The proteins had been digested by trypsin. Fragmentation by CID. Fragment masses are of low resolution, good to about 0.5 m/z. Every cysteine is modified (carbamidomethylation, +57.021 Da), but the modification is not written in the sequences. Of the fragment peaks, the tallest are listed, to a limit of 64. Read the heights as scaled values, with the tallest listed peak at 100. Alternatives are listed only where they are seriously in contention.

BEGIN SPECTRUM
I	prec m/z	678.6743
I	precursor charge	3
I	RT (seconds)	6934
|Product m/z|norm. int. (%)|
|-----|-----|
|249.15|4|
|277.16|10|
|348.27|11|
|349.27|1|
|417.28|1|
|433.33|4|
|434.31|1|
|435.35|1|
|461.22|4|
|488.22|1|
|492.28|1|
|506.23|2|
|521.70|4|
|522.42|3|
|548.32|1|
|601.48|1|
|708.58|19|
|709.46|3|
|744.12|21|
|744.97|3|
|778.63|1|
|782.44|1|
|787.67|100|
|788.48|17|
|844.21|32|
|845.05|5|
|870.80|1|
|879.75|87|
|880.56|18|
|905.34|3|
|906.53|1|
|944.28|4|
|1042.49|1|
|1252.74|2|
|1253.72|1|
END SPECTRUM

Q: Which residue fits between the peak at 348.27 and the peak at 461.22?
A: Gap: 112.95 | Match: leucine or isoleucine (L/I) | Residue mass: 113.08

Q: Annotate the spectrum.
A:
y9	905.34
y10 +H	1042.49
y10++	521.70
y12 +PI	1252.74
y13++ +Y	708.58
y14++ +A	744.12
y15++ +S	787.67
y16++ +I	844.21
y17++ +A	879.75
y18++ +E	944.28
b2 +FE	277.16
b3 +A	348.27
b4 +I	461.22
b7 +SAY	782.44
a2	249.15
a4	433.33
y9 isotope	906.53
y12 isotope	1253.72

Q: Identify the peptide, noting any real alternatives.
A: FEAISAYPIHGMEEAAGIK
Estimated confidence: 99%

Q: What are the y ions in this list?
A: y9, y10, y12, y13, y14, y15, y16, y17 and y18.

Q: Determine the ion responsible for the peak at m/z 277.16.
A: The signal at m/z 277.16 is annotated b2: the first 2 residues (FE), charge 1+.